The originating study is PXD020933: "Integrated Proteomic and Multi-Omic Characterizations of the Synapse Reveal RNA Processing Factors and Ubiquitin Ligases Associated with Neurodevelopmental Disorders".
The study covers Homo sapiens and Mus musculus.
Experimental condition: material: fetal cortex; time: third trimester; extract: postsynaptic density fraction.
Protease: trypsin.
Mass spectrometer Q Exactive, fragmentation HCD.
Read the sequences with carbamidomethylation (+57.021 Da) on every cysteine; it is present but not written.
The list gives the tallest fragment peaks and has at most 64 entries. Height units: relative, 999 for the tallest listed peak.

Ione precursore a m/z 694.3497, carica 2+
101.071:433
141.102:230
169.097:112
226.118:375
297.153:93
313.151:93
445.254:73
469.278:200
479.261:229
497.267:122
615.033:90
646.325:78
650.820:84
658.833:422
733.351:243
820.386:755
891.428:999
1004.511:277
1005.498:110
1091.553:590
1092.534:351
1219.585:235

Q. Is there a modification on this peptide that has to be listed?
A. None.

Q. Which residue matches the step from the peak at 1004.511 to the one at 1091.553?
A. Peak-to-peak difference 87.042; matches serine (S), residue mass 87.032.

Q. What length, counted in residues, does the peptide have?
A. 14 residues.

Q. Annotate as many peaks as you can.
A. 101.071: imm(Q); 141.102: a2; 169.097: b2; 226.118: int(PQ); 297.153: b3; 313.151: int(PQS); 445.254: y4; 469.278: a5; 479.261: b5-H2O; 497.267: b5; 646.325: y6; 658.833: y13 2+; 733.351: y7; 820.386: y8; 891.428: y9; 1004.511: y10; 1091.553: y11; 1219.585: y12

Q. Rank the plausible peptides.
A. APQSLASSNSAQAR
Assignment confidence: near certain